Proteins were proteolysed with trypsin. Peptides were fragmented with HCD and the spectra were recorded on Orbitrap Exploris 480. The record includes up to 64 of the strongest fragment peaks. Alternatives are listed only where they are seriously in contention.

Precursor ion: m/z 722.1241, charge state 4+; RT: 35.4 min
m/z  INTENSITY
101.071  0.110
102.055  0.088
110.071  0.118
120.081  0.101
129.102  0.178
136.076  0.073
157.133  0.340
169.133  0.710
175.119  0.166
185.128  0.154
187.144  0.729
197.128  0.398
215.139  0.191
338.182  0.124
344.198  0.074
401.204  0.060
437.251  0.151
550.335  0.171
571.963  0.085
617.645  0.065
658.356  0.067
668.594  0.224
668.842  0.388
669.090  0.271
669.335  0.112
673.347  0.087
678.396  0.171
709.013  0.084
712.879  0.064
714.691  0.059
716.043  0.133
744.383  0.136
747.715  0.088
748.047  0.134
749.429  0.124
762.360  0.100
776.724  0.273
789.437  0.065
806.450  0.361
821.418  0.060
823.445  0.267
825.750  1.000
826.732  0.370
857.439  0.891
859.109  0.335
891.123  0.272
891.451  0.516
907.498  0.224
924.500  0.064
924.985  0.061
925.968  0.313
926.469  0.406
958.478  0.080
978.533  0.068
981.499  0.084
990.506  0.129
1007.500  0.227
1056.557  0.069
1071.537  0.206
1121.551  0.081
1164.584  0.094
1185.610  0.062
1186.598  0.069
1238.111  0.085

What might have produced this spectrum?
TLPVFSVQYHPEAAPGPRDPQYLFR, probability 0.99

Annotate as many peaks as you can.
[(101.071, "imm(Q)"), (102.055, "imm(E)"), (110.071, "imm(H)"), (120.081, "imm(F)"), (136.076, "imm(Y)"), (175.119, "y1+"), (187.144, "a2+"), (197.128, "b2-H2O+"), (215.139, "b2+"), (344.198, "int(PVF)"), (571.963, "y15+++"), (617.645, "y16+++"), (658.356, "int(PVFSVQ)"), (668.594, "y23++++"), (668.842, "y23++++ isotope"), (669.090, "y23++++ 2nd isotope"), (669.335, "y23++++ 3rd isotope"), (673.347, "y11++"), (714.691, "y18+++"), (744.383, "y13++"), (747.715, "y19+++"), (748.047, "y19+++ isotope"), (776.724, "y20+++"), (823.445, "y6+"), (825.750, "y21+++"), (857.439, "y15++"), (891.123, "y23+++"), (891.451, "y23+++ isotope"), (925.968, "y16++"), (926.469, "y16++ isotope"), (1007.500, "y17++"), (1071.537, "y18++"), (1164.584, "y20++"), (1238.111, "y21++")]
Likely interfering peptide: AIDTLKLEGDEATGAQIVYR [z=3] - b2+ 185.128, y2+ 338.182, b4+ 401.204, y3+ 437.251, y4+ 550.335, y5+ 678.396, y6+ 749.429, y7+ 806.450, y8+ 907.498, y9+ 978.533, b10+ 1056.557